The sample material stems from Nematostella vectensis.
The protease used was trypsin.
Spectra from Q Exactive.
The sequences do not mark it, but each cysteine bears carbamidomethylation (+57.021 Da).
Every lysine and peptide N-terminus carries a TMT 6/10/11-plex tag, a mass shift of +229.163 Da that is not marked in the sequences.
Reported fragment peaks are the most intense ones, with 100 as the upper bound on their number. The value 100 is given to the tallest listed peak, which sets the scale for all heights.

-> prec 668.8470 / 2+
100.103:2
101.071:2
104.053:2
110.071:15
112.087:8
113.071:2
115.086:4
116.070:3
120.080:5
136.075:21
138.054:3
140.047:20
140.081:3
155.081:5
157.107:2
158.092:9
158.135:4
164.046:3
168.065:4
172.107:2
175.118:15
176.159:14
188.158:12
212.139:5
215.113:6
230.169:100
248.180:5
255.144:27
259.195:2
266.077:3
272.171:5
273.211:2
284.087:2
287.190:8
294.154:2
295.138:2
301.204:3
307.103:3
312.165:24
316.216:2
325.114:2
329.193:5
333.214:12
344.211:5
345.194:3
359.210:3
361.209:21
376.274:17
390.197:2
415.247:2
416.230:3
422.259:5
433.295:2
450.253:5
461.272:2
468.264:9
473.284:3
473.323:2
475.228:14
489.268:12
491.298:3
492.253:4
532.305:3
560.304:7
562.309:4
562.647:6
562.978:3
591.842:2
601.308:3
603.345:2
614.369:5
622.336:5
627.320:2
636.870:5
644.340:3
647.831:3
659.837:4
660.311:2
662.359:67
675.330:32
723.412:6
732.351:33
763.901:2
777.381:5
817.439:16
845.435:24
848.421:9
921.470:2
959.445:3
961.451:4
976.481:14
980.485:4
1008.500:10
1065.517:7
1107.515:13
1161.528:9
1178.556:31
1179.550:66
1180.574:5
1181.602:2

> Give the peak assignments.
- tag ion, 230.169
- y6, 662.359
- b5, 732.351
- b4, 675.330
- y2-NH3, 255.144
- y3-NH3, 312.165
- b6, 845.435
- b1, 361.209
- immonium Y, 136.075
- a6, 817.439
- y1, 175.118
- y4-NH3, 475.228
- y9, 976.481
- a1, 333.214
- b2, 489.268
- b7, 1008.500
- y8, 848.421
- y1-NH3, 158.092
- immonium R-NH3, 112.087
- b8, 1065.517
- b3, 560.304
- y2, 272.171
- internal-GP, 155.081
- y7, 777.381
- y3, 329.193
- y4, 492.253
- precursor-H2O²⁺, 659.837
- a3, 532.305
- y9-NH3, 959.445
- a2, 461.272
- y1-H2O, 157.107
- immonium Q, 101.071
- immonium M, 104.053

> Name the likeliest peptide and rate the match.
{"MQADGIYGPR": "99%"}

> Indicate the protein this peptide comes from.
Mitochondrial coenzyme A transporter SLC25A42 (NEMVEDRAFT_v1g210265, A7SCS6), residues 222 to 231.

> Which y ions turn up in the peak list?
y1, y2, y3, y4, y6, y7, y8 and y9.

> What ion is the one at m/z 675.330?
Peak m/z 675.330 -> b4: the first 4 residues (MQAD), charge 1+.